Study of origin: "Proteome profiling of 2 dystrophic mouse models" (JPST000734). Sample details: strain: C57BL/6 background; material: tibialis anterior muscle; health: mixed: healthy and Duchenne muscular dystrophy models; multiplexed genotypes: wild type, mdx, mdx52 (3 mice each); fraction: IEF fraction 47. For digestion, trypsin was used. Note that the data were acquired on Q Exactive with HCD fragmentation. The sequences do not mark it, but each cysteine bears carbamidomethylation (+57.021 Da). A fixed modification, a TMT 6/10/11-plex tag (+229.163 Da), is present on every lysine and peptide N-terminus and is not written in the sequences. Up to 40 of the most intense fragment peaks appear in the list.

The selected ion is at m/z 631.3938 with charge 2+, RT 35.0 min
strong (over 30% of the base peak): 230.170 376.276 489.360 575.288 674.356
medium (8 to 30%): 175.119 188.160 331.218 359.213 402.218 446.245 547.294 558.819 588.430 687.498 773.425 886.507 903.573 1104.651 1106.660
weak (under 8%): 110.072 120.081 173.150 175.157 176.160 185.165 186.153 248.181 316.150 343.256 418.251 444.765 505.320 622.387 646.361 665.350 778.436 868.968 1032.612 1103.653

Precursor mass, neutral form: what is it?
1260.773 Da. Working: subtract the proton mass 1.00728 from the m/z, then multiply by 2.

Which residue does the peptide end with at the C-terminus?
K = lysine.

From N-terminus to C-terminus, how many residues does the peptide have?
Number of residues: 7.

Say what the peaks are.
376.276 (y1), 489.360 (y2), 588.430 (y3), 687.498 (y4), 903.573 (y6), 359.213 (b1), 446.245 (b2), 575.288 (b3), 674.356 (b4), 773.425 (b5), 886.507 (b6), 331.218 (a1), 418.251 (a2), 547.294 (a3), 646.361 (a4), 622.387 (precursor-H2O 2+), 316.150 (internal SEV), 230.170 (cleaved tag)

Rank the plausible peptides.
ESEVVLK
Reliability: 99%

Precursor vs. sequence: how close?
Error +2.8 ppm vs. calculated m/z 631.3920.